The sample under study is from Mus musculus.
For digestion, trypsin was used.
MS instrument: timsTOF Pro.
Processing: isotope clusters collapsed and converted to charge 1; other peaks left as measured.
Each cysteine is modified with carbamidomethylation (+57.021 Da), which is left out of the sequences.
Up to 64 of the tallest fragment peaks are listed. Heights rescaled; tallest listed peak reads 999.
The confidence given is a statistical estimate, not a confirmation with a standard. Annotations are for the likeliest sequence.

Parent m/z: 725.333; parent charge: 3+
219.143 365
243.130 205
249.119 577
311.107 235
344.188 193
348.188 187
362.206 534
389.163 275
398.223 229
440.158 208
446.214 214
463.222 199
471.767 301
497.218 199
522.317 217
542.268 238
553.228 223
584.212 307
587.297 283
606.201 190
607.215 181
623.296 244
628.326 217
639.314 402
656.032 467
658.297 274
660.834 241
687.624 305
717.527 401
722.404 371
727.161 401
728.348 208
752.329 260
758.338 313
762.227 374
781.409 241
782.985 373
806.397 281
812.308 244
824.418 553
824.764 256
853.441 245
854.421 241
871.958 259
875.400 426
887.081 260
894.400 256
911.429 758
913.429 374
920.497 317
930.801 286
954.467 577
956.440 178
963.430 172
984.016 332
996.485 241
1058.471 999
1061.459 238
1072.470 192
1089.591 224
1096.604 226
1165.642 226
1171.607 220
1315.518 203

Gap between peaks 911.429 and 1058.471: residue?
That is a gap of 147.042, so it matches methionine (M) with oxidation (residue mass 147.035).

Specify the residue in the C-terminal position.
It is arginine (R).

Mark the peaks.
243.130: y3++ +FYR
542.268: y4 +G
639.314: y5 +P
854.421: y7 +QS
911.429: y8 +G
1058.471: y9 +M[Oxidation]
963.430: y16++
249.119: b2 +TF
362.206: b3 +I
824.418: b7
894.400: y8-NH3
344.188: b3-H2O
806.397: b7-H2O
348.188: int IFS
553.228: int LEYM[Oxidation]

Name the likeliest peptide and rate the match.
TFIFSDLEYM[Oxidation]GQSPGFYR (prob. 0.99)

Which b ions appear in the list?
b2, b3 and b7.

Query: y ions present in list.
y3, y4, y5, y7, y8, y9 and y16.

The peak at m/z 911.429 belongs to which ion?
m/z 911.429: y8, the last 8 residues (GQSPGFYR), charge 1+.